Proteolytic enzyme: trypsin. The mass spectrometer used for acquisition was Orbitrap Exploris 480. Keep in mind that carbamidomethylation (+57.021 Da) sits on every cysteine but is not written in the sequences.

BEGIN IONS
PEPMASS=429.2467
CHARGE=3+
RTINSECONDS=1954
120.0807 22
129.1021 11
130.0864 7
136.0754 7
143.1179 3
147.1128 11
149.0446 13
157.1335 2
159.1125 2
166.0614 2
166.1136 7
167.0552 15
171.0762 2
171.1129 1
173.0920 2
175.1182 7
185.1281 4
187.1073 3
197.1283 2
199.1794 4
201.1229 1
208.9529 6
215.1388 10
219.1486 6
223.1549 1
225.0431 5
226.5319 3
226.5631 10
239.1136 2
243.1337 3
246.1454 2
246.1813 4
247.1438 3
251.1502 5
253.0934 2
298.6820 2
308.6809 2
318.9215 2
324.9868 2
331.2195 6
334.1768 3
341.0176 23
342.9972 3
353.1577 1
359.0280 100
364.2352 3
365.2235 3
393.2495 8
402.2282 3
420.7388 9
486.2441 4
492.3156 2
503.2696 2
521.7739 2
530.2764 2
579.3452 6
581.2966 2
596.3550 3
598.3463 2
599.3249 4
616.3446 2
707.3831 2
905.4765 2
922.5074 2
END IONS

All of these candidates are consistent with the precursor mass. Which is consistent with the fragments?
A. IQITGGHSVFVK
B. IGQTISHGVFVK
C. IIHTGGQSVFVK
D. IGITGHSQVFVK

Best fit: C

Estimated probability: 0.99
Assigned peaks: 120.08 immonium F, 129.10 y1-H2O, 130.09 y1-NH3, 147.11 y1, 197.13 y3 2+, 199.18 a2, 246.18 y2, 334.18 int SVF, 353.16 int HTGG, 364.24 b3, 393.25 y3, 402.23 y8-H2O 2+, 492.32 y4, 521.77 y10-NH3 2+, 530.28 y10 2+, 579.35 y5, 707.38 b7, 905.48 y9-NH3, 922.51 y9